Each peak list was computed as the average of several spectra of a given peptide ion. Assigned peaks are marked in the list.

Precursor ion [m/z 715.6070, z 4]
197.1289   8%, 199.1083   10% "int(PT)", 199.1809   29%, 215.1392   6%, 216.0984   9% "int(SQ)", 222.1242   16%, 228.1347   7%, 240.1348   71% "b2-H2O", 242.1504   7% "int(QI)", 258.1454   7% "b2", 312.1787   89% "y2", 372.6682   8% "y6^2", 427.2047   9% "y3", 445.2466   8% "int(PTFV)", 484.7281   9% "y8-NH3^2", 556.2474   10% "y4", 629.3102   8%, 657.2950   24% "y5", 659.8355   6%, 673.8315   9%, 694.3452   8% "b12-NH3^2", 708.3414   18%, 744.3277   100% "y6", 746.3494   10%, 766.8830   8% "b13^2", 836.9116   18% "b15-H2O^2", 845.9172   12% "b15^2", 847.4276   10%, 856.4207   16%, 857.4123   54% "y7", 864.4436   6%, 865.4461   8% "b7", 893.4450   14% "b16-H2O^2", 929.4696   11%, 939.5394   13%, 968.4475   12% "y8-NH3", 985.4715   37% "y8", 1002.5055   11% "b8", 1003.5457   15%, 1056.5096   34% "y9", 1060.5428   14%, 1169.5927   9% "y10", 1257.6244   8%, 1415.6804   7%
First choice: EKPTFVYHFPASQASLAQISTEDHR
Estimated confidence: high, 99%
Mods: none
Share of listed intensity explained: 73%
Backbone bonds with an ion: 13 of 24
Protein match: Elongation factor P--(R)-beta-lysine ligase (epmA, P0A8N7)
Protein positions: 207-231
Order not fixed by the main ion series: E1-K2, P3-Y7, F9-Q13, A14-S15, H24-R25

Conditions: The sample analysed here came from Escherichia coli. Ion dissociation was performed by HCD.